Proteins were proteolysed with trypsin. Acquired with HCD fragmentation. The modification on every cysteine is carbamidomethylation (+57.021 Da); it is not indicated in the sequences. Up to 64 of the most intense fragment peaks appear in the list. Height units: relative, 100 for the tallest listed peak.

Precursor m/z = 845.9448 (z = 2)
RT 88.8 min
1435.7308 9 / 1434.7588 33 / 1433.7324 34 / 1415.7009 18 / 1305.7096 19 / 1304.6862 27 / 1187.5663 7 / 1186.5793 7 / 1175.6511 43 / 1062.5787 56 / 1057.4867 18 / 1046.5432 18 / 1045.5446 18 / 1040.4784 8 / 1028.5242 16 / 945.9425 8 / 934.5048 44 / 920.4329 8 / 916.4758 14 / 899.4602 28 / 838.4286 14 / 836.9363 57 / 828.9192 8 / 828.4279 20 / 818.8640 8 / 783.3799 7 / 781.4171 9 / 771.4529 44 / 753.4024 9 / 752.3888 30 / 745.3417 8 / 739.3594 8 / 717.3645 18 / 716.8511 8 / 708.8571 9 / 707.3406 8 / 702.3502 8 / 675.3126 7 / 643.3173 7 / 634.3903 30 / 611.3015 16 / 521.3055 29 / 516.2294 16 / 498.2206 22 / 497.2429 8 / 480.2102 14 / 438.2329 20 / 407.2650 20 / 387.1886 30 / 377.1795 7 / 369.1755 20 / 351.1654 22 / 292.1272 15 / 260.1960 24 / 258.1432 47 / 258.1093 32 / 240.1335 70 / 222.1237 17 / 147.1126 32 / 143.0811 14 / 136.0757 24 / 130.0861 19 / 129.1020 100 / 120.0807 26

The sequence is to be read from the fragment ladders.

A neutral mass of 1689.875 Da follows from the precursor at m/z 845.9448 with charge 2+.

Start at 19.018 (water plus a proton) and follow the y series from the C-terminus:
y1 147.1126: +128.0948 = K
y2 260.1960: +113.0834 = L/I
y3 407.2650: +147.0690 = F
y4 521.3055: +114.0405 = N
y5 634.3903: +113.0848 = L/I
y6 771.4529: +137.0626 = H
y7 934.5048: +163.0519 = Y
y8 1062.5787: +128.0739 = Q
y9 1175.6511: +113.0724 = L/I
y10 1304.6862: +129.0351 = E
y11 1433.7324: +129.0462 = E
Step from the final y ion to the whole peptide (MH+): 257.15 = a gap (could be E + K, or R + T, in either order)

b ions: N-terminus first, starting mass one proton (1.007):
b2 258.1432: +257.1359 = a gap (could be A + W, or E + K, or R + T, in either order)
b3 387.1886: +129.0454 = E
b4 516.2294: +129.0408 = E
b(n) 920.4329: +404.2035 = an unresolved gap
b(n) 1057.4867: +137.0538 = H

Sequence with mass gaps: (257.1359 Da)EELQYHLNFLK. Each L may be isoleucine.

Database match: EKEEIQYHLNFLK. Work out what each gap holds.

257.1359 Da is EK, whose residues add up to 257.138.
Total: 1689.873 Da calculated, 1689.875 Da from the precursor.

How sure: very strong
Interpreted peaks: 129.1020: y1-H2O+; 240.1335: b2-H2O+; 836.9363: precursor-H2O++; 1062.5787: y8+; 258.1432: b2+; 771.4529: y6+; 934.5048: y7+; 1175.6511: y9+; 1433.7324: y11+; 147.1126: y1+; 387.1886: b3+; 634.3903: y5+; 521.3055: y4+; 1304.6862: y10+; 120.0807: immonium F; 260.1960: y2+; 136.0757: immonium Y; 498.2206: b4-H2O+; 407.2650: y3+; 369.1755: b3-H2O+; 130.0861: y1-NH3+; 1045.5446: y8-NH3+; 1046.5432: y8-NH3+ isotope; 717.3645: y11++; 1057.4867: b8+; 516.2294: b4+; 611.3015: b5-H2O+; 292.1272: int QY; 708.8571: y11-NH3++; 781.4171: y12++; 920.4329: b7+; 707.3406: b11-H2O++; 1040.4784: b8-NH3+; 739.3594: b6-H2O+